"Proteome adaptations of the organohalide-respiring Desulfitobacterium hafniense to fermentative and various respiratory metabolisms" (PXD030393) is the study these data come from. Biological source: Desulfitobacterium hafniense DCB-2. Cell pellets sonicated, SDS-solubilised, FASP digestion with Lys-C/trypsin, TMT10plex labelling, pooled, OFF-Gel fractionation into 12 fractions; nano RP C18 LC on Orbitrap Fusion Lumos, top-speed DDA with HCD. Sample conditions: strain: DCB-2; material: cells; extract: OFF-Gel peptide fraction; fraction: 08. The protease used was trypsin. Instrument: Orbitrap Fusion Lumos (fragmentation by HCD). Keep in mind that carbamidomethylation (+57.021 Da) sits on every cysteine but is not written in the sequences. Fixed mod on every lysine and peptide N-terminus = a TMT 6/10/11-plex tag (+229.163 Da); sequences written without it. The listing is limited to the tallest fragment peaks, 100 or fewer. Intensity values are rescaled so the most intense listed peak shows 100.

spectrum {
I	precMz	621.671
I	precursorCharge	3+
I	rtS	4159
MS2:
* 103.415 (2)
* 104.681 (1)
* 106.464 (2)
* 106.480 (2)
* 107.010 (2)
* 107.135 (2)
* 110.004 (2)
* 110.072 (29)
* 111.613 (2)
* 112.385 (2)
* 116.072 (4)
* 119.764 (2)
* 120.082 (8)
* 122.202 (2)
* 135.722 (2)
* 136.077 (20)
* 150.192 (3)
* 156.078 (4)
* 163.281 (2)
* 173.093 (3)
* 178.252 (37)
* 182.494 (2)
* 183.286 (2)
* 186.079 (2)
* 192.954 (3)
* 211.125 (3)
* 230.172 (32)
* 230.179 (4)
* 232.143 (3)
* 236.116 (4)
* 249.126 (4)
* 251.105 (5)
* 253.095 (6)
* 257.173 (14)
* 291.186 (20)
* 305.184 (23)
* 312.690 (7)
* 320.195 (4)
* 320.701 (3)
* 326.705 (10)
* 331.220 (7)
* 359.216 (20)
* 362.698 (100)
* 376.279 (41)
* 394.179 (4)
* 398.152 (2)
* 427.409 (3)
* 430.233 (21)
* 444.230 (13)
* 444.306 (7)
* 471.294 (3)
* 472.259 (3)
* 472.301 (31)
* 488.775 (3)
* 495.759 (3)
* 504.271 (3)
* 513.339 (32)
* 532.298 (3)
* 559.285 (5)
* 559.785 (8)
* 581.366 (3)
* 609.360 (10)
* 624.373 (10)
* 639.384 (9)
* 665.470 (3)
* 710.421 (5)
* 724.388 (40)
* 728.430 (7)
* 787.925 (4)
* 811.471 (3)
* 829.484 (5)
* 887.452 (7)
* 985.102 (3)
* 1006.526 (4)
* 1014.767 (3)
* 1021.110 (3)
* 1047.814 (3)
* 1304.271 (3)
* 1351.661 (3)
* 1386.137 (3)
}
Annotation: no assignments
Rank 1: unknown